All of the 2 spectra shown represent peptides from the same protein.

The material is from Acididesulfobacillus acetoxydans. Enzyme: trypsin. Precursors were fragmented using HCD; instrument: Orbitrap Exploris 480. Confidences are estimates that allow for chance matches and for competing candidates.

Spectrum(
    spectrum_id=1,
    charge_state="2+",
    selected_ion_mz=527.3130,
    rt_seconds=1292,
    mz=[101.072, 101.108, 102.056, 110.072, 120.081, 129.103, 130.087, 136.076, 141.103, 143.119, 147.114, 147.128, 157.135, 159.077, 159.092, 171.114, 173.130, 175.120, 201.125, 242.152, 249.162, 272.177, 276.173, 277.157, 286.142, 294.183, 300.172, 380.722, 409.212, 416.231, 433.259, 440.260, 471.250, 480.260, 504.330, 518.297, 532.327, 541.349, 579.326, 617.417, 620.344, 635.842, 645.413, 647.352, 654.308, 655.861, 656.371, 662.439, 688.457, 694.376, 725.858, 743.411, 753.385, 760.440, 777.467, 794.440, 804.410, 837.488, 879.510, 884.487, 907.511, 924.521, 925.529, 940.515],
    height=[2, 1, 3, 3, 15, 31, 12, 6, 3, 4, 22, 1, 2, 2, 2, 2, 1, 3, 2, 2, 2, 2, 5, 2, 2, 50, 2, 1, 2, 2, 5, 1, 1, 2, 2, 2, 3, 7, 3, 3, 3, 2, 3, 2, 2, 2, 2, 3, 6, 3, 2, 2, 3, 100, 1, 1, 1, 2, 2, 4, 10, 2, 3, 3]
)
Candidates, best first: {"LYRVIDFK": "near certain, 99%"}
Fragment annotation: 760.440 = b6 | 294.183 = y2 | 129.103 = y1-H2O | 147.114 = y1 | 120.081 = imm F | 130.087 = y1-NH3 | 907.511 = b7 | 136.076 = imm Y | 276.173 = y2-H2O | 433.259 = b3 | 645.413 = b5 | 532.327 = b4 | 617.417 = a5 | 249.162 = a2 | 277.157 = b2 | 879.510 = a7 | 504.330 = a4 | 416.231 = b3-NH3 | 409.212 = y3 | 743.411 = b6-NH3 | 101.108 = imm K | 380.722 = b6²⁺ | 777.467 = y6

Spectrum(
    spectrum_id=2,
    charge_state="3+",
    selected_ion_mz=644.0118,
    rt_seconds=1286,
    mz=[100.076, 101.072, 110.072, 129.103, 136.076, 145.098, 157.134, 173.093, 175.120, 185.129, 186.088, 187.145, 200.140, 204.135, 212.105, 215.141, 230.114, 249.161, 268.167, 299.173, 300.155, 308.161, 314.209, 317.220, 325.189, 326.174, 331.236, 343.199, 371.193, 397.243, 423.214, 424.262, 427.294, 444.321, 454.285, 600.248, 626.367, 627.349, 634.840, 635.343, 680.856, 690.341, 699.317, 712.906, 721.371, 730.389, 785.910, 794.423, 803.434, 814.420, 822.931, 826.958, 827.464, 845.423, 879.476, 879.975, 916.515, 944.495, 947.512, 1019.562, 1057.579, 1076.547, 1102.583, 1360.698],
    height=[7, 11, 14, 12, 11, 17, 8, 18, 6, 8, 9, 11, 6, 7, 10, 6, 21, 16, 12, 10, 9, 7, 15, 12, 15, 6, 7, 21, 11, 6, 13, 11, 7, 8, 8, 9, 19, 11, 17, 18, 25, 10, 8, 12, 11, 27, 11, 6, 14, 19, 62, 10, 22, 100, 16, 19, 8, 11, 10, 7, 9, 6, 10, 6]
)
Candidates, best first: {"ATIGQVGNLEHENIHLGK": "near certain, 99%"}
Fragment annotation: 822.931 = y15²⁺ | 730.389 = y13²⁺ | 680.856 = y12²⁺ | 343.199 = b4 | 879.975 = y16²⁺+i | 814.420 = y15-NH3²⁺ | 173.093 = b2 | 145.098 = a2 | 879.476 = y16²⁺ | 325.189 = b4-H2O | 110.072 = imm H | 129.103 = y1-H2O | 317.220 = y3 | 268.167 = b3-H2O | 101.072 = imm Q | 785.910 = y14-NH3²⁺ | 627.349 = b7 | 299.173 = internal IGQ | 947.512 = y8 | 204.135 = y2 | 1360.698 = y12 | 1076.547 = y9 | 794.423 = y14²⁺

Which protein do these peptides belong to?
Large ribosomal subunit protein uL2 (rplB, A0A8S0WLR4).

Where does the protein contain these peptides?
LYRVIDFK (61-68), ATIGQVGNLEHENIHLGK (190-207).

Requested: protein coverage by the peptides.
26 of 275 residues, which is 9%.